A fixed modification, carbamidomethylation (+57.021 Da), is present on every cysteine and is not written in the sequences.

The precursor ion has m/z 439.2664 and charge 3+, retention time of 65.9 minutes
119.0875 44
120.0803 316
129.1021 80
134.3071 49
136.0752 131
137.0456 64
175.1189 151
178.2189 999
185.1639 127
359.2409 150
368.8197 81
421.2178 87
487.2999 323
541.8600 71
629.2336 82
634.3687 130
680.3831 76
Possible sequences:
* LVK[GG]NLFQLAR: high
PTMs: a diglycine remnant of ubiquitin on K3 | Molecular formula: C60H102N18O15 | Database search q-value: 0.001
Fragment ions: F immonium at 120.08, y_1 at 175.12, a_2 at 185.16, y_3 at 359.24, y_4 at 487.30, y_5 at 634.37

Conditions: Taxon: Homo sapiens. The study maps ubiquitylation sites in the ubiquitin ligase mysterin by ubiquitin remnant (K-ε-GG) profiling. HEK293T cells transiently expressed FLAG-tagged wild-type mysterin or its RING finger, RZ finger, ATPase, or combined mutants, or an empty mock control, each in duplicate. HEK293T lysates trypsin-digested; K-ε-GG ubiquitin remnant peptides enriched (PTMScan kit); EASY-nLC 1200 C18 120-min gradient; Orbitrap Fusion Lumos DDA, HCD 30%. Experimental condition: strain: HEK293T; material: cells; genotype: mysterin wild type overexpression; extract: K-ε-GG ubiquitin remnant peptide enrichment. Protease: trypsin. Acquired on Orbitrap Fusion Lumos with HCD.